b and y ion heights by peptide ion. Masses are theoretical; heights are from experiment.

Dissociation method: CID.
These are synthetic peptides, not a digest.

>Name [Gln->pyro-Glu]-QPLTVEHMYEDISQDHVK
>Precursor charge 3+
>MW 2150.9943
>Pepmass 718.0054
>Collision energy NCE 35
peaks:
209.09 <3> = b2
246.18 <8> = y2
313.67 <3> = y5 2+
322.18 <3> = b3
357.18 <15> = y6 2+
383.24 <30> = y3
394.70 <1> = b7 2+
413.72 <22> = y7 2+
423.22 <24> = b4
460.22 <4> = b8 2+
471.24 <10> = y8 2+
498.27 <26> = y4
522.29 <10> = b5
535.76 <7> = y9 2+
541.75 <8> = b9 2+
606.27 <18> = b10 2+
617.29 <14> = y10 2+
626.33 <33> = y5
651.33 <12> = b6
663.79 <6> = b11 2+
682.81 <15> = y11 2+
713.36 <17> = y6
751.34 <36> = y12 2+
763.85 <10> = b13 2+
788.39 <18> = b7
815.86 <92> = y13 2+
826.44 <46> = y7
827.87 <21> = b14 2+
865.40 <100> = y14 2+
885.39 <6> = b15 2+
915.92 <38> = y15 2+
919.43 <30> = b8
941.47 <39> = y8
953.92 <13> = b16 2+
972.46 <27> = y16 2+
1003.45 <57> = b17 2+
1020.99 <3> = y17 2+
1070.51 <16> = y9
1082.50 <28> = b9
1211.54 <15> = b10
1233.57 <7> = y10
1326.57 <46> = b11
1364.62 <2> = y11
1439.65 <7> = b12

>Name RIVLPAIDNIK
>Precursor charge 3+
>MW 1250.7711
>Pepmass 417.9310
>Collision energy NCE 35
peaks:
241.68 <2> = b4 2+
290.20 <41> = b5 2+
301.68 <21> = y5 2+
325.72 <21> = b6 2+
369.26 <16> = b3
374.24 <2> = y3
382.26 <14> = b7 2+
385.72 <100> = y7 2+
442.27 <3> = y8 2+
482.34 <84> = b4
489.27 <27> = y4
553.34 <1> = b10 2+
602.35 <36> = y5
650.43 <22> = b6
673.39 <17> = y6
770.44 <11> = y7

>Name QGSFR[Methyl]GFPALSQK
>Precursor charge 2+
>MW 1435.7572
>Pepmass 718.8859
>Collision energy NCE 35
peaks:
273.12 <1> = b3
275.17 <12> = y2
322.19 <3> = y6 2+
324.17 <5> = b6 2+
362.20 <60> = y3
395.73 <8> = y7 2+
397.70 <6> = b7 2+
420.19 <3> = b4
424.24 <3> = y8 2+
446.23 <11> = b8 2+
475.29 <35> = y4
481.75 <15> = b9 2+
509.30 <5> = y9 2+
538.29 <21> = b10 2+
546.32 <18> = y5
581.80 <17> = b11 2+
582.83 <16> = y10 2+
590.30 <36> = b5
626.35 <47> = y11 2+
643.38 <89> = y6
645.83 <52> = b12 2+
647.33 <42> = b6
654.86 <91> = y12 2+
790.45 <10> = y7
794.39 <85> = b7
847.47 <33> = y8
891.45 <18> = b8
962.48 <55> = b9
1017.58 <5> = y9
1075.57 <100> = b10
1162.60 <54> = b11
1164.65 <4> = y10
1290.66 <49> = b12
1308.71 <10> = y12